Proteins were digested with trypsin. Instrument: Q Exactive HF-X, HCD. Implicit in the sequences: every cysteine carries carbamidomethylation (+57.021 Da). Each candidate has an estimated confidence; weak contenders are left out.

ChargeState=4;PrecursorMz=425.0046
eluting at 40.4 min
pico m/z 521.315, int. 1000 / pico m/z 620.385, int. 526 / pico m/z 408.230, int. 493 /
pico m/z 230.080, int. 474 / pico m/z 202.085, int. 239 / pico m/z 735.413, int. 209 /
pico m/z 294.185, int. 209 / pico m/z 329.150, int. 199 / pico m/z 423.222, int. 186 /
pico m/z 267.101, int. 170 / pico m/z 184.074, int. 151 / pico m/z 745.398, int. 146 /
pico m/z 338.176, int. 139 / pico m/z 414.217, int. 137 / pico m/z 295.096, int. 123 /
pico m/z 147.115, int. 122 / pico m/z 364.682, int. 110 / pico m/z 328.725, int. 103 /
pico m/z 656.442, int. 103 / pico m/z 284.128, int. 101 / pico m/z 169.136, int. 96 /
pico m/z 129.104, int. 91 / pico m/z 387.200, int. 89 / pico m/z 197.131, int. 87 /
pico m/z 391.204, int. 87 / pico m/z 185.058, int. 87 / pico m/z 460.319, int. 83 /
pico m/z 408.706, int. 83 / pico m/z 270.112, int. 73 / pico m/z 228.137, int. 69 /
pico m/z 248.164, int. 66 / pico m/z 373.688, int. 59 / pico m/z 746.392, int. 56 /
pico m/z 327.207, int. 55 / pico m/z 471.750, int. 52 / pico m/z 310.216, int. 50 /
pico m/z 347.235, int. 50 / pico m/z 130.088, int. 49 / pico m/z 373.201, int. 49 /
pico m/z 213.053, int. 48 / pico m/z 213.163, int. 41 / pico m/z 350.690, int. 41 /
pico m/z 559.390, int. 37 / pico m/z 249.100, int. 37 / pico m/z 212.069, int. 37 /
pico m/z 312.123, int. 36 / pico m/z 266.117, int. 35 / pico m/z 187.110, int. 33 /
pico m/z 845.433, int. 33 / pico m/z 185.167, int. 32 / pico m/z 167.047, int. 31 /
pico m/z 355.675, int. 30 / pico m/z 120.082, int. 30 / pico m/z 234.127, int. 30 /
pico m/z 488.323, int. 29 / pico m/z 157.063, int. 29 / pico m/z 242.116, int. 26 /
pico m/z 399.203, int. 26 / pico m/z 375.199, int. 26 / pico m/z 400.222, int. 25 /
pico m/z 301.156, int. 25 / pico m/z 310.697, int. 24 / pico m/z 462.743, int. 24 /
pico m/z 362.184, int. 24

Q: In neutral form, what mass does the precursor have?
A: The m/z less the proton mass (1.00728), all multiplied by 4, is 1695.989 Da.

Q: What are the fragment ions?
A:
147.115: y1
248.164: y2
347.235: y3
460.319: y4
559.390: y5
656.442: y6
328.725: y6^2+
373.688: b7^2+
845.433: b8
423.222: b8^2+
471.750: b9^2+
129.104: y1-H2O
130.088: y1-NH3
364.682: b7-H2O^2+
414.217: b8-H2O^2+
462.743: b9-H2O^2+

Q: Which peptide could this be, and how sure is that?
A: PHTAHTTVPVPVIVTK 99%